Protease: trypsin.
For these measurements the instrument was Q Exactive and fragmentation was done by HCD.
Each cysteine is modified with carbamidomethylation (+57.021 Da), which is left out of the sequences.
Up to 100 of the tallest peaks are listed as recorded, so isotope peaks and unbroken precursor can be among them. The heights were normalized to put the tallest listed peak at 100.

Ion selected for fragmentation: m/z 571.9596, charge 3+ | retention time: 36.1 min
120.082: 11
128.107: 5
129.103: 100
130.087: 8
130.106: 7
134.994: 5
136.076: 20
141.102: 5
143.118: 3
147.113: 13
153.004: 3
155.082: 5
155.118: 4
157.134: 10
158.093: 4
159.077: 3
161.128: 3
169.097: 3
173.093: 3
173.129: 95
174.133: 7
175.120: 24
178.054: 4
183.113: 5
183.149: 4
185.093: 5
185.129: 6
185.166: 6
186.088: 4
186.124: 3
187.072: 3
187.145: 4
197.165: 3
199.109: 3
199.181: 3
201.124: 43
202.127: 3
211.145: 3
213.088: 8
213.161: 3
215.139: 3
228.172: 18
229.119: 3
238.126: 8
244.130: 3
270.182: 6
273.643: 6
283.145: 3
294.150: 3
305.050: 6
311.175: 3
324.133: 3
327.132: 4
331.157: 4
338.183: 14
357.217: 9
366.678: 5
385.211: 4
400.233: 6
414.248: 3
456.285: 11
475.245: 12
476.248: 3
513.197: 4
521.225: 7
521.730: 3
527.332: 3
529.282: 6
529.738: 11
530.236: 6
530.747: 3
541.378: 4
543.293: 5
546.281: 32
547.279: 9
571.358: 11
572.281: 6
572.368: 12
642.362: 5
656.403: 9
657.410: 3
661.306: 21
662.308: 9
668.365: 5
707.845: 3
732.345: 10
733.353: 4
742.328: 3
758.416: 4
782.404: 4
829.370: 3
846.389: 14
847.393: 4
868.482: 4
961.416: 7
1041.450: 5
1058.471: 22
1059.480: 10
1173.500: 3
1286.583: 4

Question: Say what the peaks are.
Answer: a2 173.129; b2 201.124; y4 546.281; y1 175.120; y9 1058.471; y5 661.306; imm Y 136.076; internal VK 228.172; y7 846.389; y2 338.183; y3 475.245; y9(2+) 529.738; internal VKLD 456.285; y6 732.345; y9 isotope 1059.480; internal KLD 357.217; y5 isotope 662.308; b6 656.403; y4 isotope 547.279; y3(2+) 238.126; internal DP 213.088; a2 isotope 174.133; y9-17(2+) 521.225; y8 961.416; y4(2+) 273.643; y9(2+) isotope 530.236; y9-17 1041.450; internal DP-28 185.093; y6(2+) 366.678; b2-18 183.113; b8 868.482; b5 541.378; y1-17 158.093; y6 isotope 733.353; y7 isotope 847.393; internal PDNAD 513.197; internal PDN 327.132; internal NA 186.088; y11 1286.583; y5(2+) 331.157; internal DAH 324.133; y10 1173.500; y3 isotope 476.248; y12(2+) 707.845; b2 isotope 202.127; internal LD 229.119; y7-17 829.370; y9-17(2+) isotope 521.730; b6 isotope 657.410; internal AD-28 159.077; internal AD 187.072

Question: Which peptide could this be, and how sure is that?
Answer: TVVKLDPDNADAHYR - 0.99

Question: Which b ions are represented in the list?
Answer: b2, b5, b6 and b8.